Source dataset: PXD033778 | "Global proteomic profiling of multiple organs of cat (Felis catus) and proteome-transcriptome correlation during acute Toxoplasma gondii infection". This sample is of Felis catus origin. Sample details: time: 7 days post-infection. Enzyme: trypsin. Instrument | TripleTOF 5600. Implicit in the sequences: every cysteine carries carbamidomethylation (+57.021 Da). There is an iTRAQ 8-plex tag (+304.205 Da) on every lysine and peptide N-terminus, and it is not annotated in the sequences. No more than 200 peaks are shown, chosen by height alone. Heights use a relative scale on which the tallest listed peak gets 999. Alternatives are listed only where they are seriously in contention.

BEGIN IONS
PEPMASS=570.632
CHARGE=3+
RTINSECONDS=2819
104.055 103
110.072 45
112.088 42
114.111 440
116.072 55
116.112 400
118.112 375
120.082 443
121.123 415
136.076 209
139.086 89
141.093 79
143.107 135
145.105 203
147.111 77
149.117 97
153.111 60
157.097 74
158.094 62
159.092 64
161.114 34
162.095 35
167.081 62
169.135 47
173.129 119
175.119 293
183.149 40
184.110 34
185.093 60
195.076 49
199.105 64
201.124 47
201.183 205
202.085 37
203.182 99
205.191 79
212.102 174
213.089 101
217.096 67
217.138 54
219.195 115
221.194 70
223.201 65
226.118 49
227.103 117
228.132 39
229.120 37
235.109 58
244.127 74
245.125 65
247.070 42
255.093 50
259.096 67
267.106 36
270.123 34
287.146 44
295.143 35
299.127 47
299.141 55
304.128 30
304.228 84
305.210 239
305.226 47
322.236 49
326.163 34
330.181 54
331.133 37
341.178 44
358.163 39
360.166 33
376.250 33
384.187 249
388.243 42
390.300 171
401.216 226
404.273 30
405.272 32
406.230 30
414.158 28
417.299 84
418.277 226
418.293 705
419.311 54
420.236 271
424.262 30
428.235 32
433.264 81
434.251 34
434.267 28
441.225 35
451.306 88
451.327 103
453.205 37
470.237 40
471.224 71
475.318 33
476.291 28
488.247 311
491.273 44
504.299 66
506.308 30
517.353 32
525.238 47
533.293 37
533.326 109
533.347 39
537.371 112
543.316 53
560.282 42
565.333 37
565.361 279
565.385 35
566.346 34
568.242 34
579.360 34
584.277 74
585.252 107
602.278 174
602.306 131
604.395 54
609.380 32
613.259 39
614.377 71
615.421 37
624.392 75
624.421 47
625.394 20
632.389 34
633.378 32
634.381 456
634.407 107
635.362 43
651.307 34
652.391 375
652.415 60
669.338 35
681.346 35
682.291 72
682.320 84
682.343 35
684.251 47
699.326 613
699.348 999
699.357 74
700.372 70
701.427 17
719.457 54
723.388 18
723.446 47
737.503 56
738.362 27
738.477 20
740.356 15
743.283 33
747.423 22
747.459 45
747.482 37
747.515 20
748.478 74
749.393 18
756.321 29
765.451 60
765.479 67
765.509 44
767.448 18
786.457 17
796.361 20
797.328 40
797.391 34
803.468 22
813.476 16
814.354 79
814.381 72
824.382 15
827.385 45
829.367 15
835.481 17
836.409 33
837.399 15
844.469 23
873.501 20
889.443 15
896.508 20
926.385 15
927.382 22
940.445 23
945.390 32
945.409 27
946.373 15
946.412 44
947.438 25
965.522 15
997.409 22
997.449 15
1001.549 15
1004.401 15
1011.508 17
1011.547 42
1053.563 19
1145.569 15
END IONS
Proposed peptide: LFSLMDPNSPER
Confidence: 99%
Mods: only the fixed ones; Molecular formula: C68[13C]7H120N19[15N]O23S; Calculated monoisotopic mass: 1708.8761 Da; Backbone bonds with an ion: 10 of 11; Source protein: Guided entry of tail-anchored proteins factor 4 (GET4, A0ABI7W985); Residues: 292-303; Neutral mass: 1708.874 Da
Peak labels: 104.055 immonium M, 112.088 immonium R-NH3, 114.111 reporter ion, 116.112 reporter ion, 118.112 reporter ion, 121.123 reporter ion, 157.097 int SP-CO, 158.094 y1-NH3, 167.081 int SP-H2O, 173.129 int SL-CO, 175.119 y1, 185.093 int SP, 201.124 int SL, 212.102 int PN, 217.096 int FS-H2O, 227.103 int PE, 235.109 int FS, 305.210 tag ion, 384.187 y3-NH3, 390.300 a1, 401.216 y3, 414.158 int DPNS, 418.293 b1, 470.237 y4-H2O, 471.224 y4-NH3, 488.247 y4, 537.371 a2, 565.361 b2, 584.277 y5-H2O, 585.252 y5-NH3, 602.278 y5, 624.392 a3, 625.394 a3 isotope, 634.381 b3-H2O, 652.391 b3, 682.320 y6-NH3, 699.348 y6, 747.459 b4-H2O, 765.479 b4, 796.361 y7-H2O, 797.328 y7-NH3, 814.381 y7, 896.508 b5, 927.382 y8-H2O, 945.409 y8, 1011.547 b6